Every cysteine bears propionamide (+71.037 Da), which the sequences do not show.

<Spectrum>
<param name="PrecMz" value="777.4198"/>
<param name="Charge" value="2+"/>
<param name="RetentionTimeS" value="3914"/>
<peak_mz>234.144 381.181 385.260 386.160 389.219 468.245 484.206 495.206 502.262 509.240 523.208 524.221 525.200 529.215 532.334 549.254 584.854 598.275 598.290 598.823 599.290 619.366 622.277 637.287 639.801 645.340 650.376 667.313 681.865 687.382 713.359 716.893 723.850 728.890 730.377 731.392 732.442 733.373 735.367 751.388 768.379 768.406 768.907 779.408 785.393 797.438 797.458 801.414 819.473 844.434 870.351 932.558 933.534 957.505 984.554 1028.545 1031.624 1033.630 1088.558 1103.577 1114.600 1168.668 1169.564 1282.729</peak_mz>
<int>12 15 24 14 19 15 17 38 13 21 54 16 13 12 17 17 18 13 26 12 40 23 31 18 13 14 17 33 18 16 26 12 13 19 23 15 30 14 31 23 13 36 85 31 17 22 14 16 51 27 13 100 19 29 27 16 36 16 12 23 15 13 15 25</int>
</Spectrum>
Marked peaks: y3 +PIR at 385.260; y4 +F at 532.334; y5 +S at 619.366; y6 +L at 732.442; y7 +S at 819.473; y8 +L at 932.558; y9 +V at 1031.624; y10 +H at 1168.668; y10^2 at 584.854; y11 +N at 1282.729; y12^2 +C at 728.890; b4 at 523.208; b5 +V at 622.277; b6 +L at 735.367; b8^2 +SL at 468.245; b10 +SF at 1169.564; p-H2O^2 at 768.406; p-NH3^2 at 768.907
Possible identities:
- PCNHVLSLSFPIR | 99%
Molecular formula: C70H112N20O18S
Bond coverage: 10 of 12
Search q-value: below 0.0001
Neutral mass: 1552.825 Da

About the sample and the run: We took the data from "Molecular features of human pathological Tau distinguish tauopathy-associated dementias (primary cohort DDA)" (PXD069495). Sample species: Homo sapiens. Experimental condition: material: cerebral cortex; clinical group: chronic traumatic encephalopathy; extract: sarkosyl-insoluble fraction. The protein sample was treated with trypsin for digestion. The data come from timsTOF Pro.